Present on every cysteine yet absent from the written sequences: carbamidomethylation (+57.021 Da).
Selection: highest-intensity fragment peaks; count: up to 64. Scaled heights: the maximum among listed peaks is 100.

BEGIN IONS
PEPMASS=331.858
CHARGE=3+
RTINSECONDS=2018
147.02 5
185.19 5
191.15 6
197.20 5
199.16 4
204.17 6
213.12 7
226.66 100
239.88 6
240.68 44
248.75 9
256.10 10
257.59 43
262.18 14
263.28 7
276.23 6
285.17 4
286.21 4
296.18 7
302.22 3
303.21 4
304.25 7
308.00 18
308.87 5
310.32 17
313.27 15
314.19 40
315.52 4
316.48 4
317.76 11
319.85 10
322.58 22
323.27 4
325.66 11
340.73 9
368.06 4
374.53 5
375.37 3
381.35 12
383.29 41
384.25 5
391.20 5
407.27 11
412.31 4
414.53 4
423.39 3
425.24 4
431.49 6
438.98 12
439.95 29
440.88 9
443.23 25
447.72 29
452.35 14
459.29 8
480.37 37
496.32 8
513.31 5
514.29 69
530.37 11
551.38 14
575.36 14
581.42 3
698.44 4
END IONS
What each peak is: {"185.19": "y1", "314.19": "y2", "480.37": "y3", "240.68": "y3²⁺", "581.42": "y4", "319.85": "y5²⁺", "514.29": "b5", "257.59": "b5²⁺", "340.73": "b6²⁺", "296.18": "y2-H2O", "496.32": "b5-H2O", "248.75": "b5-H2O²⁺", "199.16": "a2"}
Best match: IIEGTR[+10.0083]ER[+10.0083]
Reliability: very strong
Other contenders: none found
Mods: a heavy SILAC label on R6 and a heavy SILAC label on R8 | Chemical formula: C28[13C]12H72N6[15N]8O14 | Intensity explained: 33% | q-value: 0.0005 | Protein match: Large ribosomal subunit protein bL19 (rplS, A6QGE1) | Precursor neutral mass: 992.552 Da

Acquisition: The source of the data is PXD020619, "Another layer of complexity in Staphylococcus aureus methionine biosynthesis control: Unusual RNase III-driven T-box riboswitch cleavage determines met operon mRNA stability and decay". organism=Staphylococcus aureus subsp. aureus str. Newman. Protease used: trypsin. Precursors were fragmented using CID. Fragment masses are of low resolution, good to about 0.5 m/z.